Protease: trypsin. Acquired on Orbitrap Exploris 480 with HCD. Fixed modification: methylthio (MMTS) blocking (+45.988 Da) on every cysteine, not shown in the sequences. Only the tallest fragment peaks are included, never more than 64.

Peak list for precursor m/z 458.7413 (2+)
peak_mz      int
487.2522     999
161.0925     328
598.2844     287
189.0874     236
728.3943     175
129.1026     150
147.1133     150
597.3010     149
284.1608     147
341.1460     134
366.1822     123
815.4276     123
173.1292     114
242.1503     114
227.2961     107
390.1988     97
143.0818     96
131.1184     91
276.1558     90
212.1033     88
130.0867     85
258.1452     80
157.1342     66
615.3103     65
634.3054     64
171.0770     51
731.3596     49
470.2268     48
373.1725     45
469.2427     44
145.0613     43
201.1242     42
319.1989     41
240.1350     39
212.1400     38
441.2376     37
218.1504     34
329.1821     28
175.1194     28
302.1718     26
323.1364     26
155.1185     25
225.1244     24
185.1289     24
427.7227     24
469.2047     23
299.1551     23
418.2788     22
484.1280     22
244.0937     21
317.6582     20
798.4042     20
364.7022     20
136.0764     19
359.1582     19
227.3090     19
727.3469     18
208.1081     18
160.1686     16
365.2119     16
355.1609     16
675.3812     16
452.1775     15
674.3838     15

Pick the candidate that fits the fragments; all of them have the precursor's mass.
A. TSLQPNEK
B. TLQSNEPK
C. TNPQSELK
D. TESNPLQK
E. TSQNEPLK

Selected: A, TSLQPNEK.

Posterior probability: 0.99
Matched peaks: 129.1026 [y1-H2O]; 130.0867 [y1-NH3]; 147.1133 [y1]; 161.0925 [a2]; 171.0770 [b2-H2O]; 173.1292 [int. SL-CO]; 189.0874 [b2]; 201.1242 [int. SL]; 212.1033 [int. PN]; 242.1503 [int. LQ]; 244.0937 [int. NE]; 258.1452 [y2-H2O]; 276.1558 [y2]; 284.1608 [b3-H2O]; 299.1551 [y5-H2O 2+]; 302.1718 [b3]; 323.1364 [int. PNE-H2O]; 329.1821 [int. SLQ]; 341.1460 [int. PNE]; 364.7022 [y6 2+]; 373.1725 [y3-NH3]; 390.1988 [y3]; 469.2047 [int. QPNE]; 469.2427 [y4-H2O]; 470.2268 [y4-NH3]; 487.2522 [y4]; 597.3010 [y5-H2O]; 598.2844 [y5-NH3]; 615.3103 [y5]; 728.3943 [y6]; 798.4042 [y7-NH3]; 815.4276 [y7]